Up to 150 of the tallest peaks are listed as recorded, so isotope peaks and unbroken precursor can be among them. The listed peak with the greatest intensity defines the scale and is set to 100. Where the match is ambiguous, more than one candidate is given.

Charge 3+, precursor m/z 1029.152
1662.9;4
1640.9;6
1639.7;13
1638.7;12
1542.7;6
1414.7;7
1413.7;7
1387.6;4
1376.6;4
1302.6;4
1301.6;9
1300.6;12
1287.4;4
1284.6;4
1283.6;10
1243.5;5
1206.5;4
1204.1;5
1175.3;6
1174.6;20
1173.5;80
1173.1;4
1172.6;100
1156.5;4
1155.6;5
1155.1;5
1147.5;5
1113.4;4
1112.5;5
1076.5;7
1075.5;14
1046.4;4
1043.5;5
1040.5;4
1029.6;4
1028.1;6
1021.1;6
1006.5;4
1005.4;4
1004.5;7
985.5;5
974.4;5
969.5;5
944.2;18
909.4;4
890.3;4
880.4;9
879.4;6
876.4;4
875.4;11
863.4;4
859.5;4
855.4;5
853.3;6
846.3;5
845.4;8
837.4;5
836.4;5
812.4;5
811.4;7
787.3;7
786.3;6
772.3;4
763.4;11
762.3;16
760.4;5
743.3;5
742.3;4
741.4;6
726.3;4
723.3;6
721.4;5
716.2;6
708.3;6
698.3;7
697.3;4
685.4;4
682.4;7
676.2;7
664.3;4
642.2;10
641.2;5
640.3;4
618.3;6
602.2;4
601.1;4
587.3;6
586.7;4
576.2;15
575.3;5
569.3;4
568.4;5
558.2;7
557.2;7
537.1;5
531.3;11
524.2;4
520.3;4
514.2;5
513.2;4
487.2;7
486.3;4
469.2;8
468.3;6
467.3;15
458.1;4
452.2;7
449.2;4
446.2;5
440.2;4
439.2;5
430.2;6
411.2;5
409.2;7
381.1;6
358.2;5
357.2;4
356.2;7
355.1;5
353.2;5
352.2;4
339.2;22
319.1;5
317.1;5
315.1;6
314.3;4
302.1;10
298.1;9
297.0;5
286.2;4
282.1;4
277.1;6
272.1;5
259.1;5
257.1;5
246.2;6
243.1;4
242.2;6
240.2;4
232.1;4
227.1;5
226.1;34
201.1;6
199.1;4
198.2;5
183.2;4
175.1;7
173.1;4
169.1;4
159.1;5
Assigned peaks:
175.1 → y1
232.1 → y2
319.1 → y3
576.2 → y5
762.3 → y6
875.4 → y7
1075.5 → y9
1172.6 → y10
1300.6 → y11
1413.7 → y12
1638.7 → y14
259.1 → b2
575.3 → b5
676.2 → b6
531.3 → b10 2+
302.1 → y3-NH3
1283.6 → y11-NH3
786.3 → b8-H2O
787.3 → b8-NH3
159.1 → imm. W
1076.5 → y9 iso1
1284.6 → y11-NH3 iso1
1301.6 → y11 iso1
1639.7 → y14 iso1
Sequence: EEMNATGAQEC[Carbamidomethyl]LLPQLQPAELWQESGR
Posterior probability: 99%
Mods: carbamidomethylation on C11
Elemental formula: C130H205N37O46S2
Explained intensity: 27%
Backbone bonds with an ion: 15 of 26
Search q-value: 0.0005
Protein: Proline--tRNA ligase (proS, Q116D3)
Organism: Trichodesmium erythraeum
Stretches of unproven order: M3-A5, G7-E10, C11-L13, P14-Q15, A19-E20, Q23-E24

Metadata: The origin of the sample is Trichodesmium erythraeum IMS101. The sample: strain: IMS101. Peptides were generated by digestion with trypsin. The peptides were measured on Orbitrap Fusion. Fragments were measured at unit resolution, so match them within 0.5 m/z.